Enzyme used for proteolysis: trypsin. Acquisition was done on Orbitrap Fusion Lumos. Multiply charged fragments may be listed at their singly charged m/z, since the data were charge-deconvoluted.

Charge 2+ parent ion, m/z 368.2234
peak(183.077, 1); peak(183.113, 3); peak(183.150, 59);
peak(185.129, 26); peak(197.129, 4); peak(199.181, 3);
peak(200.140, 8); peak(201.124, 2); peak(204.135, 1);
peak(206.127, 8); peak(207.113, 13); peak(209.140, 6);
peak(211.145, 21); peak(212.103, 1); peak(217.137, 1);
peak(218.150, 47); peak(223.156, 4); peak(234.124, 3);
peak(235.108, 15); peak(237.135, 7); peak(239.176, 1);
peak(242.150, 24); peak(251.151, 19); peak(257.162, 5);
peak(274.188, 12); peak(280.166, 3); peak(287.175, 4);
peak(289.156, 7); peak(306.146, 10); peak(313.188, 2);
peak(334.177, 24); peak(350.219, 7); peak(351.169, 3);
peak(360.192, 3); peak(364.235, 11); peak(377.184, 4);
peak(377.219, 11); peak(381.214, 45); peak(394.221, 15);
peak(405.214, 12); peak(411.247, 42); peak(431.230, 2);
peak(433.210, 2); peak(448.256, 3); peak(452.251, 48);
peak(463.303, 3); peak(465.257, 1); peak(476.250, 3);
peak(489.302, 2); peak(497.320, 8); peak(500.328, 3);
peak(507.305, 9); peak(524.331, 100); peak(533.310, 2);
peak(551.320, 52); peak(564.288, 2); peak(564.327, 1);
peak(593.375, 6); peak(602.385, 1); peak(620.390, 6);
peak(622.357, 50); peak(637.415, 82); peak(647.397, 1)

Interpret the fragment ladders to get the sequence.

Precursor at m/z 368.2234 and 2+, hence neutral mass 734.432 Da.

Reading the y ions from the C-terminus, with water plus a proton (19.018) as the start:
y2 218.150: +199.132 = maybe A + K; order not shown
y3 381.214: +163.064 = Y
y4 452.251: +71.037 = A
y5 551.320: +99.069 = V
y6 622.357: +71.037 = A
Subtracting the last y ion from MH+: 113.08 = L/I

Partial sequence: LAVAY(199.132 Da). L is written for L/I.

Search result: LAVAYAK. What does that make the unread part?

AK accounts for the 199.132 gap (calc. 199.132).
The peptide's calculated mass is 734.433 Da.

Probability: 0.99
Fragment annotation: 218.150 (y2+), 381.214 (y3+), 452.251 (y4+), 551.320 (y5+), 622.357 (y6+), 185.129 (b2+), 200.140 (y2-H2O+), 201.124 (y2-NH3+), 242.150 (internal AVA), 306.146 (internal AYA), 334.177 (internal VAY), 405.214 (internal AVAY)